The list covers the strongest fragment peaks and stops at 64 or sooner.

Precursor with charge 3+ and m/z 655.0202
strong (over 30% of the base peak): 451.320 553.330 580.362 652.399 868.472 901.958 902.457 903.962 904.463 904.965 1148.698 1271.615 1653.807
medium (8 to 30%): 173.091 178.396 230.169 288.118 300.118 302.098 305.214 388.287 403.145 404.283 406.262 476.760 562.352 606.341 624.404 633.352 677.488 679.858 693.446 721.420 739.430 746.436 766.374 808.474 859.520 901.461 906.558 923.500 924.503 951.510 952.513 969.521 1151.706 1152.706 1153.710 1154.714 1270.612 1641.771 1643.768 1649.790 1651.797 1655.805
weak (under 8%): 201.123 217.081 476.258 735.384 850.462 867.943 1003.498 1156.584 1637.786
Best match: [TMTpro]-TFVSETADDIEK[TMTpro] (secure, 99%)
Modified residues: a TMTpro tag on the N-terminus and a TMTpro tag on K12
Molecular formula: C74[13C]14H141N15[15N]4O30
Bonds covered: 11 of 11
Taxon: Saccharomyces cerevisiae
Precursor neutral mass: 1962.039 Da
Order not shown by the fragments: none
Fragment matches:
ion	m/z
y2	580.362
y1	451.320
b3	652.399
b2	553.330
b5	868.472
b4	739.430
b4-H2O	721.420
whole tag	305.214
b9	1270.612
y3	693.446
y2-H2O	562.352
b1	406.262
y5 isotope	924.503
y5	923.500
b6-H2O isotope	952.513
y4	808.474
b6	969.521
internal TADD	403.145
a3	624.404
b6-H2O	951.510
internal ADD	302.098
internal TAD	288.118
b5-H2O	850.462

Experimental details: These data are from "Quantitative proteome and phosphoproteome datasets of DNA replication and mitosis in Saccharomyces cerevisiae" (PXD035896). The sample material stems from Saccharomyces cerevisiae. Sample conditions: strain: W303; material: cells; genotype: wild type; medium: YEPD (yeast extract, peptone, glucose); method: TMT isobaric labelling. The proteins had been digested by trypsin. Peptides were fragmented with HCD.